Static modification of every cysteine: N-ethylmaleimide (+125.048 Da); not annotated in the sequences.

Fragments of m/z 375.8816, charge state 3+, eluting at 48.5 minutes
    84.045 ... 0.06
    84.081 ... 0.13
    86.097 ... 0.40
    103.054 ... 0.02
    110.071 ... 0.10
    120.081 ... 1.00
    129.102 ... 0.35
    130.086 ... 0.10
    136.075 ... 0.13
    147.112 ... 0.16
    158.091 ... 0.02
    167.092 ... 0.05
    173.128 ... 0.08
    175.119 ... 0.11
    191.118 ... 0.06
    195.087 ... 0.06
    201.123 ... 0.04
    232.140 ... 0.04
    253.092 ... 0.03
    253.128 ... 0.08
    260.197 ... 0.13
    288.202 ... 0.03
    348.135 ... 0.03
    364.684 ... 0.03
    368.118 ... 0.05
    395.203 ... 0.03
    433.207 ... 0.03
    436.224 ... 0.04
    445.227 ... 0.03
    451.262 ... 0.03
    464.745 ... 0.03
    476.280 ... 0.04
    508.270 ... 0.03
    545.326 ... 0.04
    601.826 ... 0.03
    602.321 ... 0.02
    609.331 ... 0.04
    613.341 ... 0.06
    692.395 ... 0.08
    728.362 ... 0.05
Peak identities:
* 84.081 = immonium K-NH3
* 86.097 = immonium L/I
* 120.081 = immonium F
* 129.102 = y1-H2O
* 130.086 = y1-NH3
* 147.112 = y1
* 260.197 = y2
* 433.207 = internal FGLD
* 545.326 = y5
* 692.395 = y6
Match: FGTKFGLDLK
Confidence: 0.90
Mods: none
Calculated mass: 1124.6230 Da
Bond coverage: 4 of 9
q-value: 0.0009
Source protein: 3-ketoacyl-CoA thiolase, mitochondrial (Acaa2, P13437)
Measured neutral mass: 1124.623 Da

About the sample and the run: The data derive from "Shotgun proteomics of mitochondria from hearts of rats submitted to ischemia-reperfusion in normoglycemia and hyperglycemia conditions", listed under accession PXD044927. Sample from Rattus norvegicus. Study of how hyperglycemia affects heart sensitivity to ischemia-reperfusion. Isolated rat hearts were perfused ex vivo with normoglycemic or hyperglycemic Krebs-Henseleit buffer and submitted to ischemia-reperfusion, and cardiac mitochondria were analysed by label-free shotgun proteomics. The sample: material: cardiac mitochondria; treatment: ex vivo ischemia-reperfusion; medium: hyperglycemic Krebs-Henseleit buffer. Protease: trypsin. The mass spectrometer was Q Exactive HF.